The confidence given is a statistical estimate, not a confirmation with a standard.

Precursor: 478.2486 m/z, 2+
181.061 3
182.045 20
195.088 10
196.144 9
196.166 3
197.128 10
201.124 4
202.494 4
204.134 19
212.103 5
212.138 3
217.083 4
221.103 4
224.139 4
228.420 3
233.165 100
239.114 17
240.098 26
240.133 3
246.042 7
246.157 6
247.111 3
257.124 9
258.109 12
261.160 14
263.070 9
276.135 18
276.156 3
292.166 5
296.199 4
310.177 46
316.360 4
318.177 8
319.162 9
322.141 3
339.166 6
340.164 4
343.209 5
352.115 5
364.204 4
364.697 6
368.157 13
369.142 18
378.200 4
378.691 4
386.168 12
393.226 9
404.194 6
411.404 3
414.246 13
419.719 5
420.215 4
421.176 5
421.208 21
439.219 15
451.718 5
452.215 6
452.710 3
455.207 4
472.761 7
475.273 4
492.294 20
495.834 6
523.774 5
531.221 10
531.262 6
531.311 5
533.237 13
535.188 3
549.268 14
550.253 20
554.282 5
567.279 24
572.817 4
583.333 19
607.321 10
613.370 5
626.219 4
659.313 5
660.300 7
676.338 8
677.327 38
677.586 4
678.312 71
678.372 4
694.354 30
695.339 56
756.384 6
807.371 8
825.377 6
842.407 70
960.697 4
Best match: LFQQEYK (almost certain)
Chemical formula: C45H66N10O13
Monoisotopic mass: 954.4811 Da
Backbone bonds with an ion: 5 of 6
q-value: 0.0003
Protein's organism: Chlorobaculum tepidum
Order not shown by the fragments: Y6-K7
Marked peaks: 310.177 y2, 439.219 y3, 567.279 y4, 695.339 y5, 842.407 y6, 261.160 b2, 292.166 y2-H2O, 421.208 y3-H2O, 549.268 y4-H2O, 550.253 y4-NH3, 677.327 y5-H2O, 678.312 y5-NH3, 339.166 y5-H2O^2+, 825.377 y6-NH3, 233.165 a2, 240.098 QE-H2O internal, 257.124 QQ internal, 258.109 QE internal, 276.135 FQ internal, 368.157 QQE-H2O internal, 386.168 QQE internal, 404.194 FQQ internal, 533.237 FQQE internal
Likely also present: DM(+15.99)SDVFAR (2+, m/z 478.71): 246.157 y2, 263.070 b2, 393.226 y3, 492.294 y4, 607.321 y5, 694.354 y6

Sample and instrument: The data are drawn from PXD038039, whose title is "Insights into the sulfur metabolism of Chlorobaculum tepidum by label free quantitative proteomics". In terms of species, the sample is from Chlorobaculum tepidum TLS. Label-free proteomics of the green sulfur bacterium Chlorobaculum tepidum at different metabolic states: sulfur production (10 h), start (20 h) and end (40 h) of sulfur consumption after incubation. Whole cell lysates and purified extracellular sulfur globules were analysed. Conditions of this sample: material: whole cell lysate; time: 20 hours post incubation. Protease for the digest: trypsin. Method used for fragmentation: HCD.